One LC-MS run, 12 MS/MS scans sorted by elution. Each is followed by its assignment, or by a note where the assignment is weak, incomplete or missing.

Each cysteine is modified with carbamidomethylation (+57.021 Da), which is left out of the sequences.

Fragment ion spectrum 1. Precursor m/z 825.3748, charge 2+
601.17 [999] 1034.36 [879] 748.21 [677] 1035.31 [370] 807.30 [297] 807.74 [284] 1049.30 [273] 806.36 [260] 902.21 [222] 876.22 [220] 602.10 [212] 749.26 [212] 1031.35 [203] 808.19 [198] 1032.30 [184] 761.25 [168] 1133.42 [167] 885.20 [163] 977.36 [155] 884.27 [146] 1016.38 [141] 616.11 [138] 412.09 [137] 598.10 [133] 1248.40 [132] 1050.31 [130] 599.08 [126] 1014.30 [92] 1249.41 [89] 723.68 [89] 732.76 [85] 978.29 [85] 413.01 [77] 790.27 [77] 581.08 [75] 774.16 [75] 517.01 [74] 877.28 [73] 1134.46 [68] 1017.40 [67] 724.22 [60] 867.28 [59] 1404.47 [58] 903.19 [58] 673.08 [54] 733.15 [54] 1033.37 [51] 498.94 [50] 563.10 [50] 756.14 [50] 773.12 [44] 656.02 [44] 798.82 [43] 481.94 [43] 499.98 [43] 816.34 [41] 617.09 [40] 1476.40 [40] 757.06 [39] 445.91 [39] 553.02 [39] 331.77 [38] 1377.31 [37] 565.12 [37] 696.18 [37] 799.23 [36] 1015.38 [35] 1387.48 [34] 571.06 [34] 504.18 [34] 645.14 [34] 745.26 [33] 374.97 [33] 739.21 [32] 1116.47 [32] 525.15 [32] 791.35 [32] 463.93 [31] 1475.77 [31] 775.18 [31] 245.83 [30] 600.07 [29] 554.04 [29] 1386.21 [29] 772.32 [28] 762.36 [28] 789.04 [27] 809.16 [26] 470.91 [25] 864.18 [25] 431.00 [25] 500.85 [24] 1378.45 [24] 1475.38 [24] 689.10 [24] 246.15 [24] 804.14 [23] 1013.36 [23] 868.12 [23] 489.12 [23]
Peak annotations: 246.15 -> y2; 374.97 -> y3; 504.18 -> y4; 517.01 -> b5; 598.10 -> b6-18; 601.17 -> y5; 602.10 -> y5 isotope; 616.11 -> b6; 617.09 -> b6 isotope; 645.14 -> a7; 656.02 -> b7-17; 673.08 -> b7; 723.68 -> y13-18^2; 732.76 -> y13^2; 748.21 -> y6; 749.26 -> y6 isotope; 756.14 -> b8-18; 774.16 -> b8; 775.18 -> b8 isotope; 876.22 -> y7; 877.28 -> y7 isotope; 884.27 -> b9-18; 885.20 -> b9-17; 902.21 -> b9; 903.19 -> b9 isotope; 977.36 -> y8; 978.29 -> y8 isotope; 1016.38 -> y9-18; 1031.35 -> b10-18; 1034.36 -> y9; 1035.31 -> y9 isotope; 1049.30 -> b10; 1050.31 -> b10 isotope; 1116.47 -> y10-17; 1133.42 -> y10; 1134.46 -> y10 isotope; 1248.40 -> y11; 1249.41 -> y11 isotope; 1387.48 -> b13-17; 1404.47 -> b13
Possible sequences: {"ANSEDVGTQFPEEAR": 0.99}

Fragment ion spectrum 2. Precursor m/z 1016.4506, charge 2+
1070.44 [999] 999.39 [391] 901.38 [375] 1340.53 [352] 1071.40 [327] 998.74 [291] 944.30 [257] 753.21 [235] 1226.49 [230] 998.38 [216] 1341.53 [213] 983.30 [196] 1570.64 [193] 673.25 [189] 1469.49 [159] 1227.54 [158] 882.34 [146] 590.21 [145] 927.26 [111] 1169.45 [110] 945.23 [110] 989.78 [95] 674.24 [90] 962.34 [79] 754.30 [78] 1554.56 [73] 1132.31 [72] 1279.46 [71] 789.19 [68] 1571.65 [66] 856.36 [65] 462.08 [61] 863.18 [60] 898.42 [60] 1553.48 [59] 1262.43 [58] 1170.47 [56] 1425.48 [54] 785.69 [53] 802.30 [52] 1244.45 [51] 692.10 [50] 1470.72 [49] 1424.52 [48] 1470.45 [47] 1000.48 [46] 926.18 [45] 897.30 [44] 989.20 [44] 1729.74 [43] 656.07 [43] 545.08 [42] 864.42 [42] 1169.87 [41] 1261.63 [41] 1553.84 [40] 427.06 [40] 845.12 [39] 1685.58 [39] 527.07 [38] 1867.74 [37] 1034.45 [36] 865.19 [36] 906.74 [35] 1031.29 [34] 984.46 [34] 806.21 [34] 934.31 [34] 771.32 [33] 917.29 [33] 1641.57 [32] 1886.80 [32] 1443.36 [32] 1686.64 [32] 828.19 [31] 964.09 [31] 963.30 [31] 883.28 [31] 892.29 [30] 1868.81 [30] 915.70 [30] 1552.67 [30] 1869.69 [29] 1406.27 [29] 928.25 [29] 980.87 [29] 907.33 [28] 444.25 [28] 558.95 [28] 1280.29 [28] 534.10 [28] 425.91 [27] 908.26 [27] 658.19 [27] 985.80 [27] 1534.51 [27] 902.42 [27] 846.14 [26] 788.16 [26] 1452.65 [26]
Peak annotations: 545.08 -> b6-18; 590.21 -> y6; 692.10 -> b7; 753.21 -> y7; 754.30 -> y7 isotope; 788.16 -> b8-18; 789.19 -> b8-17; 806.21 -> b8; 863.18 -> b9; 882.34 -> y8; 883.28 -> y8 isotope; 934.31 -> a10; 944.30 -> b10-18; 945.23 -> b10-18 isotope; 962.34 -> b10; 963.30 -> b10 isotope; 983.30 -> y9; 984.46 -> y9 isotope; 1031.29 -> b11-18; 1070.44 -> y10; 1071.40 -> y10 isotope; 1132.31 -> b12-18; 1169.45 -> y11; 1226.49 -> y12; 1227.54 -> y12 isotope; 1262.43 -> b13-17; 1279.46 -> b13; 1280.29 -> b13 isotope; 1340.53 -> y13; 1341.53 -> y13 isotope; 1424.52 -> b14-18; 1425.48 -> b14-17; 1452.65 -> y14-17; 1469.49 -> y14; 1470.45 -> y14 isotope; 1570.64 -> y15; 1571.65 -> y15 isotope; 1685.58 -> b17; 1686.64 -> b17 isotope; 1867.74 -> b19-18
Possible sequences: {"SDTSATENGVSTEYGADSIK": 0.99}

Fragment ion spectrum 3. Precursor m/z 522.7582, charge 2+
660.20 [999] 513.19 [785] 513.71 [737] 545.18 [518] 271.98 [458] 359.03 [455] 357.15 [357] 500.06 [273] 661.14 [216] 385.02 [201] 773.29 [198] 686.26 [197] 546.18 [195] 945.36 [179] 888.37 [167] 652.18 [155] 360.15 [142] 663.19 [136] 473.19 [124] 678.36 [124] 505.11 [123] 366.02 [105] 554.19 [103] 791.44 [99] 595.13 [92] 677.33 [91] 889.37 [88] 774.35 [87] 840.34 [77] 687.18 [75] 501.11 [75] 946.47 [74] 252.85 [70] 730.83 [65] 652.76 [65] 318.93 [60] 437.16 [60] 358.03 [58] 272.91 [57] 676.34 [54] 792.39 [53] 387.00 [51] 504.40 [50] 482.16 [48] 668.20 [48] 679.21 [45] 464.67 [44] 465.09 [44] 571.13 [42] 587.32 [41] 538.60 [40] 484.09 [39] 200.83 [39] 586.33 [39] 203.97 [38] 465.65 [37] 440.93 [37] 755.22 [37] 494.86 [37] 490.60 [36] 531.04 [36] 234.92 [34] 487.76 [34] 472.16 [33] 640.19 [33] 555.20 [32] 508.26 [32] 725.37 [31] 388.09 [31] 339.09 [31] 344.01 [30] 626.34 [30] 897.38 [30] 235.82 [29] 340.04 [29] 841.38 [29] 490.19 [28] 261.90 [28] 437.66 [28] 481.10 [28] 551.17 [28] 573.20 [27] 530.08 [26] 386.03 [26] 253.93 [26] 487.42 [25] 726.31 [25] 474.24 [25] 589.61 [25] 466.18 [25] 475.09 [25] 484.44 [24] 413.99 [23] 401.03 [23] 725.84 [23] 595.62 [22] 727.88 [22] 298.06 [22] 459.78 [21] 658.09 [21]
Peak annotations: 271.98 -> b3 or y2; 357.15 -> a4; 359.03 -> y3; 360.15 -> y3 isotope; 385.02 -> b4; 386.03 -> b4 isotope; 473.19 -> y8^2; 482.16 -> b5-18; 500.06 -> b5; 501.11 -> b5 isotope; 513.71 -> p-18^2; 545.18 -> y4; 546.18 -> y4 isotope; 660.20 -> y5; 661.14 -> y5 isotope; 668.20 -> b6-18; 686.26 -> b6; 687.18 -> b6 isotope; 773.29 -> y6 or b7; 888.37 -> y7; 889.37 -> y7 isotope; 945.36 -> y8; 946.47 -> y8 isotope
Possible sequences: {"VGDIDWSPR": 0.99}

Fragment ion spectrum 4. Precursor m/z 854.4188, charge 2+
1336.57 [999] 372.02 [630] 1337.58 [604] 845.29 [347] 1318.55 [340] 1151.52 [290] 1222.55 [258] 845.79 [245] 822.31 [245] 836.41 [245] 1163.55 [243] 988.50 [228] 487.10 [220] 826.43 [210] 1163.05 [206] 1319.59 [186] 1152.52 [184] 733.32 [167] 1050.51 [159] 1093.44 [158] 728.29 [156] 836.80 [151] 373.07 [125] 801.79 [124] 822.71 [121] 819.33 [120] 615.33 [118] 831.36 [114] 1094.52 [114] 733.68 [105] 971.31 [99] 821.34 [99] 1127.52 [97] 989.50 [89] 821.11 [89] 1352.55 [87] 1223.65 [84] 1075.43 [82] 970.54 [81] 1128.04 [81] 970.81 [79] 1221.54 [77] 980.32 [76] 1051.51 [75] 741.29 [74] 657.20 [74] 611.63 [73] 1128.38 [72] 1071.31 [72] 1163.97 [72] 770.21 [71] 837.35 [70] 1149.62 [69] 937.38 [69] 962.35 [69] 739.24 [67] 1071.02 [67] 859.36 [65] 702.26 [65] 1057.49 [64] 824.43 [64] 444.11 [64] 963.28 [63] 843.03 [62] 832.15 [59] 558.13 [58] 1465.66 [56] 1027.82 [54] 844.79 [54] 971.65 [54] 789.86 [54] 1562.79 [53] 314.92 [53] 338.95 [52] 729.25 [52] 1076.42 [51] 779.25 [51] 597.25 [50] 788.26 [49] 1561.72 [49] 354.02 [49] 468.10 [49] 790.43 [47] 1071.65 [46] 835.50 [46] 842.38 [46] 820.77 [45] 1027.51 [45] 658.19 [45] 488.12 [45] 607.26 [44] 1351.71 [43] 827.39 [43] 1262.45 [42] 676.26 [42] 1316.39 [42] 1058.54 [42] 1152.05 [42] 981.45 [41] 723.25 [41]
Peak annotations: 372.02 -> y3; 373.07 -> y3 isotope; 468.10 -> b4-18; 487.10 -> y4; 488.12 -> y4 isotope; 597.25 -> y5-18; 615.33 -> y5; 676.26 -> y11^2; 702.26 -> b6-18; 728.29 -> y6; 729.25 -> y6 isotope; 733.32 -> y12^2; 789.86 -> y13^2; 821.34 -> a7; 831.36 -> b7-18; 842.38 -> y7-17; 845.29 -> p-18^2; 859.36 -> y7; 962.35 -> b8-18; 970.54 -> y8-18; 980.32 -> b8; 981.45 -> b8 isotope; 988.50 -> y8; 989.50 -> y8 isotope; 1075.43 -> b9-18; 1093.44 -> b9; 1094.52 -> b9 isotope; 1151.52 -> y9; 1221.54 -> b10; 1222.55 -> y10; 1223.65 -> y10 isotope; 1318.55 -> b11-18; 1319.59 -> b11-18 isotope; 1336.57 -> b11; 1337.58 -> b11 isotope; 1351.71 -> y11; 1465.66 -> y12
Possible sequences: {"EINEAYEMLKDPQK": 0.99}

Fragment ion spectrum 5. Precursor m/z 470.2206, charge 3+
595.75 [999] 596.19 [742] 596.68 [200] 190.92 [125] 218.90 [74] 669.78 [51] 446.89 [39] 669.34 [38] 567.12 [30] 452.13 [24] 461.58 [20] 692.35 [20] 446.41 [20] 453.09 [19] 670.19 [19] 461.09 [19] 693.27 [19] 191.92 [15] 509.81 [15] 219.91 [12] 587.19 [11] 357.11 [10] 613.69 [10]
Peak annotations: 190.92 -> a2; 218.90 -> b2; 446.89 -> y11^3; 452.13 -> y7^2; 595.75 -> y10^2; 669.78 -> y11^2
Possible sequences: {"AFGDDVIDHYTR": 0.99}

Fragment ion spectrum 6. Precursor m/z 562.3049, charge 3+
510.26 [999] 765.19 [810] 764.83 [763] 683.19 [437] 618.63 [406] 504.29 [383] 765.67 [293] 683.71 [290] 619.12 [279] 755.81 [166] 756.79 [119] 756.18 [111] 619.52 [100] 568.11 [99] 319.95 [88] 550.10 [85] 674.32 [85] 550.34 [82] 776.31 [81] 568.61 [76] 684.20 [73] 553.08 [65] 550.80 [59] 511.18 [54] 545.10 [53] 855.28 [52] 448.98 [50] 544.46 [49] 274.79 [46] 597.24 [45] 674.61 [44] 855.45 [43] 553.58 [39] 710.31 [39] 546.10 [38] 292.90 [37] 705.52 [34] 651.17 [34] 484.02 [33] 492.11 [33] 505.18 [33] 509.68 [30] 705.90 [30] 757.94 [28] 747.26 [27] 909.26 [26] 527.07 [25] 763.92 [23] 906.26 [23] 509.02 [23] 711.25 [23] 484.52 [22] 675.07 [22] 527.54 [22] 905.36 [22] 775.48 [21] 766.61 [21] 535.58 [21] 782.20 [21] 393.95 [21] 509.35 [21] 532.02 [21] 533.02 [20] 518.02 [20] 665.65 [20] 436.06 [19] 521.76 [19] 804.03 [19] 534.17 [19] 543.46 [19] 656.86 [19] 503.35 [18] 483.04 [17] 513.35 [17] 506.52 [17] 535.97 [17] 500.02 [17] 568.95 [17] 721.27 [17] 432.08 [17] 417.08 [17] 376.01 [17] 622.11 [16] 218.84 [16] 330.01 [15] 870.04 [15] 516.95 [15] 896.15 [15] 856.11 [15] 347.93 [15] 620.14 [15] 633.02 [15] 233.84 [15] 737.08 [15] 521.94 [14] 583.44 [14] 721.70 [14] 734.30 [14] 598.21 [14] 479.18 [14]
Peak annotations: 319.95 -> b3; 448.98 -> b4; 484.02 -> y4; 510.26 -> y14^3; 550.10 -> b5; 568.11 -> y11^2; 597.24 -> y5; 598.21 -> y5 isotope; 618.63 -> y12^2; 674.32 -> y13-18^2; 683.19 -> y13^2; 710.31 -> y6; 711.25 -> y6 isotope; 755.81 -> b15^2 or y14-18^2; 765.19 -> y14^2
Possible sequences: {"GVYETPGGTILLTAHR": 0.99}

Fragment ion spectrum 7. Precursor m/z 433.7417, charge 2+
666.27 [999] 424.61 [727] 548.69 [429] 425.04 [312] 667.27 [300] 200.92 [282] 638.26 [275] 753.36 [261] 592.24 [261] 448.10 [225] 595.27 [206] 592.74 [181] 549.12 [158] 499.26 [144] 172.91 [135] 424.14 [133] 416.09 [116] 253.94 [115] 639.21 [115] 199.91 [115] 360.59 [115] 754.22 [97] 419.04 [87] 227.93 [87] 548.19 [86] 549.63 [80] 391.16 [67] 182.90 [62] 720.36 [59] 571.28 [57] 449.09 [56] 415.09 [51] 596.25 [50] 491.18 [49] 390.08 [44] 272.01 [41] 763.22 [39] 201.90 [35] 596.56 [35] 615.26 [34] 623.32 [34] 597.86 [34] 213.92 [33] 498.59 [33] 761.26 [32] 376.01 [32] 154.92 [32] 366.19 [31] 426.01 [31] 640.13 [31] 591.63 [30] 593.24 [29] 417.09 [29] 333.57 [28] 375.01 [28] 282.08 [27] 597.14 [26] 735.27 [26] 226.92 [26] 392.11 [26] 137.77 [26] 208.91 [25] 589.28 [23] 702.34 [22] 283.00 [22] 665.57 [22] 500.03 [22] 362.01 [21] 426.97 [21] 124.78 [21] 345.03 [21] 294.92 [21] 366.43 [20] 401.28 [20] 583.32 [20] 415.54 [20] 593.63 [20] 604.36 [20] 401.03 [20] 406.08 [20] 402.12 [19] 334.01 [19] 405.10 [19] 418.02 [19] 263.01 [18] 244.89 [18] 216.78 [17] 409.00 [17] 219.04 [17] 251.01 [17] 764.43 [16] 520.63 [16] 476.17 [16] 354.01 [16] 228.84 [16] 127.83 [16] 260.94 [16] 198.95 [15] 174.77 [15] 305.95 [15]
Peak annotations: 172.91 -> a2; 200.92 -> b2; 253.94 -> b3-18; 272.01 -> b3; 419.04 -> b4; 424.61 -> p-18^2; 448.10 -> y4; 449.09 -> y4 isotope; 595.27 -> y5; 596.25 -> y5 isotope; 666.27 -> y6; 667.27 -> y6 isotope; 702.34 -> b7-18; 720.36 -> b7; 735.27 -> y7-18; 753.36 -> y7; 754.22 -> y7 isotope
Possible sequences: {"LSAFPFGK": 0.70}

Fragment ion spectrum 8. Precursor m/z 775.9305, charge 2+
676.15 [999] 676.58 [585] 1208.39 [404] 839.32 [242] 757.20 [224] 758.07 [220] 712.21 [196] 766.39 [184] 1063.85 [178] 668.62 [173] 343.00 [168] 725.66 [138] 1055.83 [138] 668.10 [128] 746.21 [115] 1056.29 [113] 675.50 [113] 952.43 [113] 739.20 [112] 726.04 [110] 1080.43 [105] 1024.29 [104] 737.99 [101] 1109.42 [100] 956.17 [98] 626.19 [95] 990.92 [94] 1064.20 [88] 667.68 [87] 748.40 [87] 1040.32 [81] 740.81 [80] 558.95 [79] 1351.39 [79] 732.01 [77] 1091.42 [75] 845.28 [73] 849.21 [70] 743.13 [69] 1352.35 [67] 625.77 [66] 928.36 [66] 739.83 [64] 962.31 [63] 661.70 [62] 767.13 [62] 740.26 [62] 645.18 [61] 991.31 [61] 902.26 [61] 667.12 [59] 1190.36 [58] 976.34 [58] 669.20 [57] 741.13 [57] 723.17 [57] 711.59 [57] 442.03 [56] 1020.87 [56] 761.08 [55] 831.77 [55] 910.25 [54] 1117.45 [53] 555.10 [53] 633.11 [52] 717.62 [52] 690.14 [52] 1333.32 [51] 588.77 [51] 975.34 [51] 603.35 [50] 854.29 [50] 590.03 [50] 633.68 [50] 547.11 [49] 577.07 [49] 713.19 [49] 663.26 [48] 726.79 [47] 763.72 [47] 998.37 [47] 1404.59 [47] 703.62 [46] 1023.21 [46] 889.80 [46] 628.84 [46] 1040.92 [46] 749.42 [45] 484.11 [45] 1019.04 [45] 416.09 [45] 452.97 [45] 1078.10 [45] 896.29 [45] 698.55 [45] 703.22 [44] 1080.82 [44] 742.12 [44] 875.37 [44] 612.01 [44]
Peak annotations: 484.11 -> y4; 626.19 -> y6; 739.20 -> y7; 1024.29 -> y10
Possible sequences: {"ITAAGIVDAIAAAEHK": 0.45}

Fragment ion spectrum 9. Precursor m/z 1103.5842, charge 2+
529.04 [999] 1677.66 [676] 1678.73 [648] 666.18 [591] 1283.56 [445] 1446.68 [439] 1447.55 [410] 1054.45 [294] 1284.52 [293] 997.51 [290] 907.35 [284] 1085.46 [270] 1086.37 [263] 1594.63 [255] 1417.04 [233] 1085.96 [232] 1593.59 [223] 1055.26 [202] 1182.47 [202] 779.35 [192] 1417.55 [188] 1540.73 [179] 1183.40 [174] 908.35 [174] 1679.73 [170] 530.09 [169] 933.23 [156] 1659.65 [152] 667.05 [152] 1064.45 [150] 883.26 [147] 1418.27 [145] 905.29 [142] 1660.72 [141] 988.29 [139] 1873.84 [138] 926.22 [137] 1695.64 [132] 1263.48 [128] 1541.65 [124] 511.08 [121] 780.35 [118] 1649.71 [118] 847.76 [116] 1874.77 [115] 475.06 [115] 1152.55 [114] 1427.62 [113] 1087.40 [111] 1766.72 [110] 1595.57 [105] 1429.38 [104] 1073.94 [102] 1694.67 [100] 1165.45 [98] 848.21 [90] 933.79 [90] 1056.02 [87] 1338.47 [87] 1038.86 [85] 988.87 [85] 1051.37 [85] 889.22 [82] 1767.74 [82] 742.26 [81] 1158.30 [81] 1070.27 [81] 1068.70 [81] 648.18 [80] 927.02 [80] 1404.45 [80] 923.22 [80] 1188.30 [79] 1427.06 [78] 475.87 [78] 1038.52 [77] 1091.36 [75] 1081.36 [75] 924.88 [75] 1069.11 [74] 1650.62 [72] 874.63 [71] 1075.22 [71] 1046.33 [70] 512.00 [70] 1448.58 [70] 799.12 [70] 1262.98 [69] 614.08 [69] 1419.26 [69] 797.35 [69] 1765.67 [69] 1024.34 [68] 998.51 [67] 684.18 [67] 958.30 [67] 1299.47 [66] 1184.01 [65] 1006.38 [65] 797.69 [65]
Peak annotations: 529.04 -> y5; 530.09 -> y5 isotope; 648.18 -> y6-18; 666.18 -> y6; 667.05 -> y6 isotope; 742.26 -> b7-18; 779.35 -> y7; 780.35 -> y7 isotope; 797.35 -> y13^2; 847.76 -> y14^2; 883.26 -> y15^2; 905.29 -> b8-18; 907.35 -> y8; 908.35 -> y8 isotope; 923.22 -> b8; 997.51 -> y17^2; 1006.38 -> b9-18; 1024.34 -> b9; 1054.45 -> y9; 1055.26 -> y9 isotope; 1152.55 -> b10; 1165.45 -> y10-17; 1182.47 -> y10; 1183.40 -> y10 isotope; 1283.56 -> y11; 1284.52 -> y11 isotope; 1299.47 -> b11; 1427.62 -> b12; 1446.68 -> y12; 1447.55 -> y12 isotope; 1540.73 -> b13; 1541.65 -> b13 isotope; 1593.59 -> y13; 1594.63 -> y13 isotope; 1649.71 -> a14; 1659.65 -> b14-18; 1677.66 -> b14; 1678.73 -> b14 isotope; 1694.67 -> y14; 1765.67 -> y15; 1873.84 -> b16; 1874.77 -> b16 isotope
Possible sequences: {"VLEVATFYTQFQLHPVGTR": 0.99}

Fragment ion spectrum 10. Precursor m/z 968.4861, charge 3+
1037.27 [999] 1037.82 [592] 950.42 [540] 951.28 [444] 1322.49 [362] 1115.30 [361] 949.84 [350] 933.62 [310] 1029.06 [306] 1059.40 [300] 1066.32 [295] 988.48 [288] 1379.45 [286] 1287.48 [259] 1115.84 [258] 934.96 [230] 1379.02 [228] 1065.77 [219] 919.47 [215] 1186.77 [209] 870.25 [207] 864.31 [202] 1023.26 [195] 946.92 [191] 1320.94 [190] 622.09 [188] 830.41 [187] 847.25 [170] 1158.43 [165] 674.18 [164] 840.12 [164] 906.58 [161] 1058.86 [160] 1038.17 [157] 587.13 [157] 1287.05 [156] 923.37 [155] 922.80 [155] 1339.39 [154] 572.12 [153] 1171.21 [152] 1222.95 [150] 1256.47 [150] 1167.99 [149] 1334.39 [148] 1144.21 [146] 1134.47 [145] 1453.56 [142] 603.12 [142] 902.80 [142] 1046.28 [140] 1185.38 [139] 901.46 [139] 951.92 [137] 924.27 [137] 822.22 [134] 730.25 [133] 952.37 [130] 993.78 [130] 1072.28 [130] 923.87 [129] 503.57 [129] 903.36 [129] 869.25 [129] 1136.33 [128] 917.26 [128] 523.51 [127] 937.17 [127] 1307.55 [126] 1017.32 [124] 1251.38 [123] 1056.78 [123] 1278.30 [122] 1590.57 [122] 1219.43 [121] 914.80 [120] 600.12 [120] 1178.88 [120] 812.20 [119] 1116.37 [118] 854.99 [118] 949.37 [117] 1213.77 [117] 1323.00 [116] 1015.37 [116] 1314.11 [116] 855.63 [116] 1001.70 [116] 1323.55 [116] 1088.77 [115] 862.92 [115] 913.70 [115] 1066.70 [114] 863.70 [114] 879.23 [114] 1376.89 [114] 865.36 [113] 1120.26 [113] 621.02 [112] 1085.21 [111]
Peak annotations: 830.41 -> y8; 854.99 -> y18^2; 988.48 -> y10; 1037.27 -> b20^2; 1059.40 -> y11; 1066.32 -> b21^2; 1115.30 -> b22^2; 1213.77 -> b24^2; 1287.05 -> b25^2; 1322.49 -> b26^2; 1379.45 -> b27^2
Possible sequences: {"WASCNIFSTQDHAAAAIAASGVPVFAIK": 0.99}

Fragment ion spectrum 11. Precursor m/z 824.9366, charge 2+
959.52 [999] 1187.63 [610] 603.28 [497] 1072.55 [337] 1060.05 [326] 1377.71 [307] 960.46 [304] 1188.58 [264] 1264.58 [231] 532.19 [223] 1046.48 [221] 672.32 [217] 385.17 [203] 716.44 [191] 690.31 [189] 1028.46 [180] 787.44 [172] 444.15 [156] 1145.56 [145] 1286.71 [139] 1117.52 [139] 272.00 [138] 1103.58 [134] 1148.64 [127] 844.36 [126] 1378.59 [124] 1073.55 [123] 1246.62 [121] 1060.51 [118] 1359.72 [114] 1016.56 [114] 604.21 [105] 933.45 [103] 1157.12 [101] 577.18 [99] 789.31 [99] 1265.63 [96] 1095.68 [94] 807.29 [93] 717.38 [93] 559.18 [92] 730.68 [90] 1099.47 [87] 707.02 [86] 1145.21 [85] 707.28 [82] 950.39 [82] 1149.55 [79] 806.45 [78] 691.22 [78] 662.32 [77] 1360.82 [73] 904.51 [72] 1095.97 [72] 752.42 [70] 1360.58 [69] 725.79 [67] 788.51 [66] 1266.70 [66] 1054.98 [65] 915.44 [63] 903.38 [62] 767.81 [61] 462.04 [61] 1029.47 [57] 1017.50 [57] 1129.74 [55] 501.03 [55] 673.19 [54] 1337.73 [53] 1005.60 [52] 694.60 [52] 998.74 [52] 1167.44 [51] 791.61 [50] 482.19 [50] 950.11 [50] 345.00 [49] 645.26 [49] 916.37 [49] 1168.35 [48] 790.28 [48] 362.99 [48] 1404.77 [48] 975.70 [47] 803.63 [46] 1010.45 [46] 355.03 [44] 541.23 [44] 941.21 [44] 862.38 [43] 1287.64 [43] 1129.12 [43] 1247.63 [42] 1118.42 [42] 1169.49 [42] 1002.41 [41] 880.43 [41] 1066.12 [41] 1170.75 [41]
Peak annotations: 272.00 -> y2; 362.99 -> b4; 385.17 -> y3; 444.15 -> b5-18; 532.19 -> y4; 559.18 -> b6-18; 577.18 -> b6; 603.28 -> y5; 604.21 -> y5 isotope; 662.32 -> a7; 672.32 -> b7-18; 673.19 -> b7-18 isotope; 690.31 -> b7; 691.22 -> b7 isotope; 716.44 -> y6; 717.38 -> y6 isotope; 787.44 -> y7; 788.51 -> y7 isotope; 844.36 -> b9-18 or y8; 862.38 -> b9; 915.44 -> b10-18; 933.45 -> b10; 959.52 -> y9; 960.46 -> y9 isotope; 1028.46 -> b11-18; 1029.47 -> b11-18 isotope; 1046.48 -> b11; 1072.55 -> y10; 1073.55 -> y10 isotope; 1099.47 -> b12-18; 1117.52 -> b12; 1118.42 -> b12 isotope; 1187.63 -> y11; 1188.58 -> y11 isotope; 1246.62 -> b13-18; 1247.63 -> b13-18 isotope; 1264.58 -> b13; 1265.63 -> b13 isotope; 1286.71 -> y12; 1287.64 -> y12 isotope; 1359.72 -> b14-18; 1360.58 -> b14-18 isotope; 1377.71 -> b14; 1378.59 -> b14 isotope
Possible sequences: {"GGFTVDLDGAIAFLPR": 0.99}

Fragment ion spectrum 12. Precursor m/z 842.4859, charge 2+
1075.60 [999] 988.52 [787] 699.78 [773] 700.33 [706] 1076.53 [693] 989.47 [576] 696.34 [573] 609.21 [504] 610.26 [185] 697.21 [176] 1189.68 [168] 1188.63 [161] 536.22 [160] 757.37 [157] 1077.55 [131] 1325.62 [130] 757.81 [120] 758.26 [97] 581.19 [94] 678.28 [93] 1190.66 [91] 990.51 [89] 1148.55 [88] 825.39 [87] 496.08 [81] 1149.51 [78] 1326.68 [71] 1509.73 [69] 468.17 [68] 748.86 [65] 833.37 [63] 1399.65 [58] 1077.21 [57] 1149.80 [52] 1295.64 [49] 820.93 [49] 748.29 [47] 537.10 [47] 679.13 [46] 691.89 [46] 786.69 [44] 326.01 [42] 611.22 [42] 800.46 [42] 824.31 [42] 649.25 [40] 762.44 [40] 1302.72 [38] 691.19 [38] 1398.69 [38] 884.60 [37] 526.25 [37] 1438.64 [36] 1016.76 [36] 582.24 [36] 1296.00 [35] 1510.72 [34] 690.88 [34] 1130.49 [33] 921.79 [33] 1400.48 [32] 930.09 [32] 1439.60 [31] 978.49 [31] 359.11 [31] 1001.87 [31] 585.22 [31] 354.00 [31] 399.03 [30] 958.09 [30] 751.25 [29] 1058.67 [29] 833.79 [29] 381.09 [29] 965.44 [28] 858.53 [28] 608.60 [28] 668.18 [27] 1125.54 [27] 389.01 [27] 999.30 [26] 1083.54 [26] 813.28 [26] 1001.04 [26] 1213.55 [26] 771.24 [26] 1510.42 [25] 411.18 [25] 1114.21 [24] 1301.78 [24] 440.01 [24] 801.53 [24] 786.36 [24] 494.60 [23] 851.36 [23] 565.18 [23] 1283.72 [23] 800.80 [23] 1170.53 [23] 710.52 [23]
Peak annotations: 468.17 -> a5; 496.08 -> b5; 536.22 -> y4; 537.10 -> y4 isotope; 581.19 -> a6; 609.21 -> b6; 610.26 -> b6 isotope; 649.25 -> y5; 678.28 -> b7-18; 679.13 -> b7-18 isotope; 696.34 -> b7; 697.21 -> b7 isotope; 699.78 -> y12^2; 757.37 -> y13^2; 762.44 -> y6; 988.52 -> y8; 989.47 -> y8 isotope; 1075.60 -> y9; 1076.53 -> y9 isotope; 1130.49 -> b11-18; 1148.55 -> b11; 1149.51 -> b11 isotope; 1170.53 -> y10-18; 1188.63 -> y10; 1283.72 -> y11-18; 1295.64 -> b12; 1301.78 -> y11; 1398.69 -> y12; 1509.73 -> b14
Possible sequences: {"GLDPLLSPELLFTLR": 0.99}

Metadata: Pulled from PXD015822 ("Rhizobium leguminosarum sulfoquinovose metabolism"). In terms of species, the sample is from Rhizobium cf. leguminosarum. The proteins underwent trypsin digestion. Instrument: LTQ Orbitrap Elite, CID. Low-resolution MS/MS; allow 0.5 m/z on fragment masses.